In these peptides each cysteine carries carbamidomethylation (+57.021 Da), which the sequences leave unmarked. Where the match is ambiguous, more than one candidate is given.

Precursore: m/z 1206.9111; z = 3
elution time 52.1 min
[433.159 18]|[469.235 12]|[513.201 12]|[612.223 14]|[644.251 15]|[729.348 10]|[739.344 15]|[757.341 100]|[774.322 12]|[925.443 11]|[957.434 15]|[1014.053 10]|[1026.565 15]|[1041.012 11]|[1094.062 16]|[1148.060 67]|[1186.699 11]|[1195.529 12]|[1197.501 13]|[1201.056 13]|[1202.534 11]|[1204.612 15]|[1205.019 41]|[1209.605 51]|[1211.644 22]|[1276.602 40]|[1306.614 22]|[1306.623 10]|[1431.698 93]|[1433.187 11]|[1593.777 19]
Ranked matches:
* [+42.0106]-SSESPNLPAAAGTVPDNHPPPPPVVTAAEAGSDDSPK [60%]
Neutral mass: 3617.711 Da
Matched peaks: [(433.16, "b4"), (644.25, "b6"), (729.35, "a7"), (757.34, "b7"), (925.44, "b9"), (1148.06, "y23++"), (1276.60, "y26++"), (1306.62, "b14-H2O"), (1431.70, "y30++"), (1593.78, "y33++")]

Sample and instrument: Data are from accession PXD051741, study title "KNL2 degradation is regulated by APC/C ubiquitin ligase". Species: Arabidopsis thaliana. Conditions of this sample: extract: IgG bead affinity purification, in-gel tryptic digest. Protease used: trypsin. Instrument used: maXis.